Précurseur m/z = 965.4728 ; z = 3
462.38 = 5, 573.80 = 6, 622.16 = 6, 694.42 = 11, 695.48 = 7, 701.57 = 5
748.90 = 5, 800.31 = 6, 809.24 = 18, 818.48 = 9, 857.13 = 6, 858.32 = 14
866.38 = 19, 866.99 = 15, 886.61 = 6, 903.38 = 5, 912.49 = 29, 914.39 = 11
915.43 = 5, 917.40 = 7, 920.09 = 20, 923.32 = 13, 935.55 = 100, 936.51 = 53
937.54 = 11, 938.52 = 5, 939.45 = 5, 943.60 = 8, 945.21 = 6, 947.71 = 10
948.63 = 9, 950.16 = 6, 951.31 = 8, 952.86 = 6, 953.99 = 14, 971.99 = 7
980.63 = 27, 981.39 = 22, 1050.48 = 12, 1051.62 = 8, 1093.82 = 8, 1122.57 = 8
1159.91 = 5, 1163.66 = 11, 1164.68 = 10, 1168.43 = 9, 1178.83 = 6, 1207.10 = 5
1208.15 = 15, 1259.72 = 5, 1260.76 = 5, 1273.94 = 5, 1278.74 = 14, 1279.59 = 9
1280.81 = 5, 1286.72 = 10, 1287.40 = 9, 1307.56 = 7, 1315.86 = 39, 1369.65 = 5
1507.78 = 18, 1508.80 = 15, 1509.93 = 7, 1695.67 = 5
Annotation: 462.38 -> y4 | 935.55 -> y8 | 1050.48 -> y9 | 1163.66 -> y10 | 1278.74 -> y11 | 1507.78 -> y14 | 818.48 -> y15²⁺ | 1093.82 -> y19²⁺ | 1207.10 -> y21²⁺ | 920.09 -> y24³⁺ | 903.38 -> b7 | 573.80 -> b9²⁺ | 1259.72 -> b10 | 694.42 -> b11²⁺ | 809.24 -> b14²⁺ | 980.63 -> b17²⁺ | 1273.94 -> b22²⁺ | 1260.76 -> y11-H2O | 1369.65 -> b11-H2O | 1208.15 -> b21-H2O²⁺ | 923.32 -> b16²⁺ or y17-H2O²⁺ | 936.51 -> y8 isotope | 1051.62 -> y9 isotope | 1164.68 -> y10 isotope | 1279.59 -> y11 isotope | 1508.80 -> y14 isotope
Likeliest peptide: HKTDLNH(cam)ENLKGGDDLDPNYVLSSR (prob. 0.25); H(cam)KTDLNHENLKGGDDLDPNYVLSSR (prob. 0.15); HK(cam)TDLNHENLKGGDDLDPNYVLSSR (prob. 0.15); (cam)-HKTDLNHENLKGGDDLDPNYVLSSR (prob. 0.10)
Neutral mass: 2893.397 Da

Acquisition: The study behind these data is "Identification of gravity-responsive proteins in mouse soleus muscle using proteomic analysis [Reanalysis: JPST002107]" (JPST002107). Material from Mus musculus was analysed. Recorded for this sample: strain: C57BL/6J; material: soleus muscle; treatment: hypergravity. enzyme=trypsin. The mass spectrometer used for acquisition was LTQ Orbitrap Elite. Fragments were measured at unit resolution, so match them within 0.5 m/z.